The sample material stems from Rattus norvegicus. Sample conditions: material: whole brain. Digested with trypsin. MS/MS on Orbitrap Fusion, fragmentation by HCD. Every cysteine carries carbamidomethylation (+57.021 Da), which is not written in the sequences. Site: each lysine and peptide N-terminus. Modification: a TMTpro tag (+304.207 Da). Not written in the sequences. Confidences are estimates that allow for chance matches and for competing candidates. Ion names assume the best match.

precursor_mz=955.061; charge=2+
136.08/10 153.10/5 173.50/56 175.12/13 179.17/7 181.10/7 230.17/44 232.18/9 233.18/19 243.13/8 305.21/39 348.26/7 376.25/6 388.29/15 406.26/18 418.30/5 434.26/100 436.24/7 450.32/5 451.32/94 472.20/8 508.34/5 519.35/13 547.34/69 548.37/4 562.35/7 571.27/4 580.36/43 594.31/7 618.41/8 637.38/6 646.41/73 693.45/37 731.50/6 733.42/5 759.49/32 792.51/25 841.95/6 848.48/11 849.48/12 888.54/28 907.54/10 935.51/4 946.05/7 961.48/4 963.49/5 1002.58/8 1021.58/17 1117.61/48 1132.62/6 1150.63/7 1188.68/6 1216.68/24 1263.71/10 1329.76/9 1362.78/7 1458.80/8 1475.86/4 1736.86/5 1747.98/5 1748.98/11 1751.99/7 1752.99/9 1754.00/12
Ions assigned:
mz,ion
451.32,y1
580.36,y2
693.45,y3
792.51,y4
907.54,y5
1021.58,y6
1150.63,y7
1263.71,y8
1362.78,y9
1475.86,y10
434.26,b1
547.34,b2
646.41,b3
759.49,b4
888.54,b5
1002.58,b6
1117.61,b7
1216.68,b8
1329.76,b9
1458.80,b10
562.35,y2-H2O
1132.62,y7-H2O
406.26,a1
519.35,a2
618.41,a3
731.50,a4
1188.68,a8
946.05,p-H2O 2+
243.13,LE internal
472.20,LEND internal
305.21,cleaved tag
Sequence: EIVLENDVLEK
Posterior probability: 99%
Also possible: none in contention
Formula: C73[13C]14H147N15[15N]4O27; Bonds covered: 10 of 10; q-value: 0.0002; Protein match: E3 ubiquitin-protein ligase listerin (Ltn1, F1M9Q3); Position in protein: 1047-1057; Taxon: Rattus norvegicus; Measured neutral mass: 1908.107 Da